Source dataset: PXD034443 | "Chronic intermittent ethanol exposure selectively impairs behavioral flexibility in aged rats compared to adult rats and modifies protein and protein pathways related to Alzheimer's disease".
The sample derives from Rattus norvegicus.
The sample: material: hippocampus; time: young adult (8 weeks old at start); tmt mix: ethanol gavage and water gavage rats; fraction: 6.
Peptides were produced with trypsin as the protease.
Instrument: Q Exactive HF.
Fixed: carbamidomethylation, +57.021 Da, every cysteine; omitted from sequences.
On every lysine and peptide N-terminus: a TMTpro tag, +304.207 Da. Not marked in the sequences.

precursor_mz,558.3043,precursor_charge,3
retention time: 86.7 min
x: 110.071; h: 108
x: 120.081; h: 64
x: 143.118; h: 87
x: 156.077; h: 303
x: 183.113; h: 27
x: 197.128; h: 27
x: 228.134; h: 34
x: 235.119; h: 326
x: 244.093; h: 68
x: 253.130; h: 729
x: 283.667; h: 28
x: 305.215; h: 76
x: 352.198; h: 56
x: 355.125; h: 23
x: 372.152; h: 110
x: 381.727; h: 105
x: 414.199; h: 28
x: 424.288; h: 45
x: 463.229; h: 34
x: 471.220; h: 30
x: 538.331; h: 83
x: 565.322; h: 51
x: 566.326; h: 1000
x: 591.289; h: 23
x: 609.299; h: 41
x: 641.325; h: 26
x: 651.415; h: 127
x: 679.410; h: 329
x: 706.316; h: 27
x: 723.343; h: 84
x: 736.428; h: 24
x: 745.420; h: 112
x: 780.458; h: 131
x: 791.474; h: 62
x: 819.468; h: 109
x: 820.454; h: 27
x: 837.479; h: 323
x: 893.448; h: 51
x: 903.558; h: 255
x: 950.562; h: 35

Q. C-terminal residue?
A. H, that is, histidine.

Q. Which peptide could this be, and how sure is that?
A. FNLTGLNEQVPH, 99%

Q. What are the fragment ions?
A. 110.07: immonium H | 120.08: immonium F | 156.08: y1 | 197.13: int. VP | 228.13: int. NL | 235.12: y2-18 | 244.09: int. NE | 253.13: y2 | 305.22: whole tag | 352.20: y3 | 372.15: int. NEQ | 414.20: int. GLNE | 424.29: a1 | 463.23: y4-17 | 471.22: int. NEQV | 538.33: a2 | 566.33: b2 | 591.29: y5-18 | 609.30: y5 | 651.42: a3 | 679.41: b3 | 706.32: y6-17 | 723.34: y6 | 780.46: b4 | 819.47: b5-18 | 820.45: b5-17 | 837.48: b5 | 893.45: y8 | 950.56: b6

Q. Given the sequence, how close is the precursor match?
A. Compared with the calculated m/z (558.3041), the error amounts to +0.3 ppm.

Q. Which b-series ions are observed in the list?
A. b2, b3, b4, b5 and b6.

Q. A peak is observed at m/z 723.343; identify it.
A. The peak at m/z 723.343 belongs to y6, i.e. the last 6 residues (NEQVPH), charge 1+.